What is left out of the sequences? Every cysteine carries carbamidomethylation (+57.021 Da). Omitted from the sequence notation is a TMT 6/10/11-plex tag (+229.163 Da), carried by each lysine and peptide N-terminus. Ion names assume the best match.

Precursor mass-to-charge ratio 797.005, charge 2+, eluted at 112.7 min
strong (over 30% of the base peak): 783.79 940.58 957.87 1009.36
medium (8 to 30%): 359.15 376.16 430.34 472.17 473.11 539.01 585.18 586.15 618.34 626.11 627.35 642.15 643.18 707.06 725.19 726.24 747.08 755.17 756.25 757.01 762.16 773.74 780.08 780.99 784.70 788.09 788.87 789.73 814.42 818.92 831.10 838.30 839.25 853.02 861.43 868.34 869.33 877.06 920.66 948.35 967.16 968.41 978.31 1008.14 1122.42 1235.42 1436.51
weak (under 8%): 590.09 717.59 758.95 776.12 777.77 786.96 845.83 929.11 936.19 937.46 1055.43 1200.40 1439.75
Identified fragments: 359.15 [b1+], 376.16 [y1+], 472.17 [b2+], 539.01 [y2+], 585.18 [b3+], 626.11 [y3+], 642.15 [b4+], 725.19 [y4+], 755.17 [b5+], 838.30 [y5+], 868.34 [b6+], 1200.40 [b9-NH3+]
Shortlist:
* EILGIIVSYK	85%
* ELLGILVSYK	15%
Mass alone cannot separate the I and L versions.
Modifications: only the fixed ones; Formula: C70[13C]8H131N13[15N]2O19; Intensity explained: 17%; Observed mass: 1591.995 Da; Order taken from the database: none

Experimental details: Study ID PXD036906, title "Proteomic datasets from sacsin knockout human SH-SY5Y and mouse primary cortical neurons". The sample was taken from Mus musculus. The digestion used trypsin. Fragmentation used: CID. Expect fragment mass errors of up to 0.5 m/z.